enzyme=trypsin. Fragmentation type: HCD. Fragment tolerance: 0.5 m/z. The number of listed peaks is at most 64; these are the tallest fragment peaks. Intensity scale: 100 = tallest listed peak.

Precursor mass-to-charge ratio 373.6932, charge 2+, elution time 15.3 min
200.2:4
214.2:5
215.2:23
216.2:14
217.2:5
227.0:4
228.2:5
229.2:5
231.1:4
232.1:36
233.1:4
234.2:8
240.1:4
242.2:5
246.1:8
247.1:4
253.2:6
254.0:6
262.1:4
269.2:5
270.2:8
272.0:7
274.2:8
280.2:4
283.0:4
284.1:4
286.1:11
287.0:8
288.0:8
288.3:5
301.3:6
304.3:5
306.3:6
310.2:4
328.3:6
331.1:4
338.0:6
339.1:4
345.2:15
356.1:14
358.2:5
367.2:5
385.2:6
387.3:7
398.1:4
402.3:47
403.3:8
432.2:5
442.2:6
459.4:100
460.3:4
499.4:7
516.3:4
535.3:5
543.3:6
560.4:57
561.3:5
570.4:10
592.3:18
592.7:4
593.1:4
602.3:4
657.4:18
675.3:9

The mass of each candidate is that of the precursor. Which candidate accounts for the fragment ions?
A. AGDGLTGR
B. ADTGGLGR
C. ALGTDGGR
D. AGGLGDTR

The answer is B, ADTGGLGR.

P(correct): 99%
Fragment matches: y2 at 232.1; y4 at 402.3; y5 at 459.4; y6 at 560.4; y7 at 675.3; y2-NH3 at 215.2; y6-NH3 at 543.3; y7-H2O at 657.4; b3-H2O at 270.2; y3 or b4 at 345.2; y4 isotope at 403.3; y5 isotope at 460.3; y6 isotope at 561.3